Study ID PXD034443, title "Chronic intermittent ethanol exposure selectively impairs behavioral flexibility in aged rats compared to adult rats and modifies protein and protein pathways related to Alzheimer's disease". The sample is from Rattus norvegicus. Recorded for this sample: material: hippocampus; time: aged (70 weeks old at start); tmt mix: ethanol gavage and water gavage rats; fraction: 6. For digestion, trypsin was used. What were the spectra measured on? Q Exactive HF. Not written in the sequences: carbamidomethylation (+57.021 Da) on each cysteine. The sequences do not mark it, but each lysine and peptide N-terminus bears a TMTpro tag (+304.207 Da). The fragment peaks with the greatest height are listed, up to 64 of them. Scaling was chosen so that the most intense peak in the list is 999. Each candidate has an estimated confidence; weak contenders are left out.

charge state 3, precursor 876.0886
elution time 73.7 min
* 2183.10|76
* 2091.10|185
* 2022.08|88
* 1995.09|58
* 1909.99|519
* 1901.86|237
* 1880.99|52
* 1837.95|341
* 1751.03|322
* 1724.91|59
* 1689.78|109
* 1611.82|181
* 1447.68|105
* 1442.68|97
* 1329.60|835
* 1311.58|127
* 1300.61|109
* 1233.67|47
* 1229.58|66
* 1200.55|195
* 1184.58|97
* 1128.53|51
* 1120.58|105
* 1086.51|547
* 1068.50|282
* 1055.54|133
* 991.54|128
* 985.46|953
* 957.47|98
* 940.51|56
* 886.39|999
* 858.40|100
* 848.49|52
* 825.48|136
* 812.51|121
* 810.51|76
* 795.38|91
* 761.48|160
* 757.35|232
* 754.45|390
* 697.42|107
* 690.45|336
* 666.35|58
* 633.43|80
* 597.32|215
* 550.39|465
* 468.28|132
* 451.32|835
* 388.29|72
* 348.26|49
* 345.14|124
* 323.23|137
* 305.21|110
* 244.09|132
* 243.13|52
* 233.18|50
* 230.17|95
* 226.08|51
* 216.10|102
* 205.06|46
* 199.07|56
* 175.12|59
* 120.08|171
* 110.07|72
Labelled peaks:
451.32  y1+
550.39  y2+
697.42  y3+
754.45  y4+
825.48  y5+
940.51  y6+
1055.54  y7+
1184.58  y8+
468.28  b1+
597.32  b2+
757.35  b3+
886.39  b4+
985.46  b5+
1086.51  b6+
1200.55  b7+
1329.60  b8+
1442.68  b9+
633.43  y3-CH4SO+
690.45  y4-CH4SO+
761.48  y5-CH4SO+
991.54  y7-CH4SO+
1120.58  y8-CH4SO+
1233.67  y9-CH4SO+
1068.50  b6-H2O+
1311.58  b8-H2O+
858.40  a4+
957.47  a5+
205.06  int(GM(+15.99))
216.10  int(TN)
226.08  int(NE-H2O)
243.13  int(EL)
244.09  int(NE)
345.14  int(TNE)
305.21  whole tag
Peptide matches:
1) YECEVTNELEDDAGM(+15.99)VK (99%)
Mods: oxidation on M15
Calculated mass: 2625.2435 Da
Precursor mass error: +0.2 ppm
Intensity explained: 70%
Bonds covered: 16 of 16
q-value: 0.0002
Protein: Hyaluronan and proteoglycan link protein 4 (Hapln4, A0ABK0LGA2)
Location: 251-267
Species: Rattus norvegicus